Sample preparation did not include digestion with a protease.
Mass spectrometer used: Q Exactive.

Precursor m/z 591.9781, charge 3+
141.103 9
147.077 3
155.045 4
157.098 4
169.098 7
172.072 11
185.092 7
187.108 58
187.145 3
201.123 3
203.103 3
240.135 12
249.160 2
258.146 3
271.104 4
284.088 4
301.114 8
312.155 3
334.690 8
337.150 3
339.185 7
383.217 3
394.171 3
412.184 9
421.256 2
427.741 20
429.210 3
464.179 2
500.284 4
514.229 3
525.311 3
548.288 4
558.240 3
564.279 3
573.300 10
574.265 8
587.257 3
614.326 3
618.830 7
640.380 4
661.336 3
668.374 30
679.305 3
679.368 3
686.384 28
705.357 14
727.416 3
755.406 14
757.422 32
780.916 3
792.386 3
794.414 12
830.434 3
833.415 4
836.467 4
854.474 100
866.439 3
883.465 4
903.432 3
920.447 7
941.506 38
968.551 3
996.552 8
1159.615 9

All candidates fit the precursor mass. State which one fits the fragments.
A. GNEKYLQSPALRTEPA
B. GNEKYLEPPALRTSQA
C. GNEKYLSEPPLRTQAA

A

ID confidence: secure
Annotation:
155.045 b2-17
157.098 SP-28 internal
169.098 y2-18
172.072 b2
185.092 SP internal
187.108 y2
240.135 EK-18 internal
258.146 EK internal
284.088 b3-17
301.114 b3
334.690 y6-18(2+)
412.184 b4-17
427.741 y8(2+)
429.210 b4
500.284 LRTE internal
573.300 y5
574.265 b5-18
668.374 y6-18
679.368 b12(2+)
686.384 y6
705.357 b6
757.422 y7
794.414 b14(2+)
833.415 b7
836.467 y8-18
854.474 y8
920.447 b8
941.506 y9